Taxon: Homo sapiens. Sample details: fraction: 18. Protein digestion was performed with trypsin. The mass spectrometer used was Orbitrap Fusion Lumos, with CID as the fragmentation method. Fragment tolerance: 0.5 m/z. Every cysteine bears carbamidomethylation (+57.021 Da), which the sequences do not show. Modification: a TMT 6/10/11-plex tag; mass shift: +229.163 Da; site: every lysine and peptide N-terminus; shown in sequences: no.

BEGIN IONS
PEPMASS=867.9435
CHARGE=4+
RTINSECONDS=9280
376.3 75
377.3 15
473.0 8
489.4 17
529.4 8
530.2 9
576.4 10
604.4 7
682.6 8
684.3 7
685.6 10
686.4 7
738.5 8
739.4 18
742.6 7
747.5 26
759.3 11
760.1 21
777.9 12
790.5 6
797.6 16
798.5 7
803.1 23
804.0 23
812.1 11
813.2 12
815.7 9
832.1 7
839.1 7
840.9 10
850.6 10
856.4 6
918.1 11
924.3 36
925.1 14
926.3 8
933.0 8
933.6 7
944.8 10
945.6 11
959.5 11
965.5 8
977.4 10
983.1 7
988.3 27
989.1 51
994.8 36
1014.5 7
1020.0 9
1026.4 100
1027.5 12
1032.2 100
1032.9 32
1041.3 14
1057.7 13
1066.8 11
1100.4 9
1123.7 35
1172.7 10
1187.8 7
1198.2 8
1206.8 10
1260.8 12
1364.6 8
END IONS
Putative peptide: VVAGQIFLDSEESELESSIQEEEDSLK, 0.99
Mods: only the fixed ones
Precursor mass error: +0.0 ppm
Explained intensity: 40%
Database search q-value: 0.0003
Protein: Protein sel-1 homolog 1 (SEL1L, Q9UBV2)
Location: 54-80
Taxon: Homo sapiens
Explained peaks: b17²⁺ at 1032.2; y1 at 376.3; b15²⁺ at 924.3; y11²⁺ at 747.5; b13²⁺ at 803.1; y2 at 489.4; b6 at 797.6; y1 isotope at 377.3; y16²⁺ at 1041.3; b8 at 1057.7; b21²⁺ at 1260.8; y12²⁺ at 812.1; b18-H2O²⁺ at 1066.8; y3 at 576.4; y19²⁺ or y8 at 1206.8; b7 at 944.8; b9 at 1172.7; b7²⁺ at 473.0; y14²⁺ at 933.0; b6 isotope at 798.5; b5 at 684.3